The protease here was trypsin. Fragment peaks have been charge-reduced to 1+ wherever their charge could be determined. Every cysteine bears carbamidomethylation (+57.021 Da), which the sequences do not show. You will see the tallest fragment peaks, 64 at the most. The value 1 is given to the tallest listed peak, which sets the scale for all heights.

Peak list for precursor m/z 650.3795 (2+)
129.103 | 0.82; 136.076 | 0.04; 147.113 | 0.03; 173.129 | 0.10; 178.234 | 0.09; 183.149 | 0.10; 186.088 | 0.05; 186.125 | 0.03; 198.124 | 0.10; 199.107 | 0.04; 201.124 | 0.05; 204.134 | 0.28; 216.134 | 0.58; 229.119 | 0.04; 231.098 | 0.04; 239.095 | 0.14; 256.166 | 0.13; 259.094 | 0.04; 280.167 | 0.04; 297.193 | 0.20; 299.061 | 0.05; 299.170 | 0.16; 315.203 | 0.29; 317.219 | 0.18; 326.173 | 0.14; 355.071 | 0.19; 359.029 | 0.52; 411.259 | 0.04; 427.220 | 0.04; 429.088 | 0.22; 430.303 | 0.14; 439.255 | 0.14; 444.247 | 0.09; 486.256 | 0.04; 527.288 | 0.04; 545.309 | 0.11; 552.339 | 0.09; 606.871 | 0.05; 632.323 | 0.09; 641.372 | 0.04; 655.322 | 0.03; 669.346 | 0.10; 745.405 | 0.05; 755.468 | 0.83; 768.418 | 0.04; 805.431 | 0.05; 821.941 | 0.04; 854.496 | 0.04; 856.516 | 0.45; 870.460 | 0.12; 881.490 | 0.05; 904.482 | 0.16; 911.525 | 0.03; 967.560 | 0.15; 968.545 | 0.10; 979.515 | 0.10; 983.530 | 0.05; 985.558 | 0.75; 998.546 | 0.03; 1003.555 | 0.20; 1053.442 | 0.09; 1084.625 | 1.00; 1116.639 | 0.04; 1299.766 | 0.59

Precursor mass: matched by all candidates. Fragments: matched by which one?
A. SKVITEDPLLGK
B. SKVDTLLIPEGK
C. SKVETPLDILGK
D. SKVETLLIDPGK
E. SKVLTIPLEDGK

Select C (SKVETPLDILGK). b and y ion matches: 11 for A, 7 for B, 13 for C, 10 for D and 7 for E.

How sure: 99%
Fragment assignments: y1-H2O 129.103; y1 147.113; y2-H2O 186.125; b2-H2O 198.124; b2-NH3 199.107; internal-VE-CO 201.124; y2 204.134; b2 216.134; internal-VE 229.119; internal-ET 231.098; b3-H2O 297.193; b3 315.203; y3 317.219; internal-PLD 326.173; b4-NH3 427.220; y4 430.303; internal-PLDI 439.255; b4 444.247; b5-H2O 527.288; internal-PLDIL 552.339; y11 2+ 606.871; p-H2O 2+ 641.372; y7 755.468; y8 856.516; b8 870.460; y9 985.558; y10 1084.625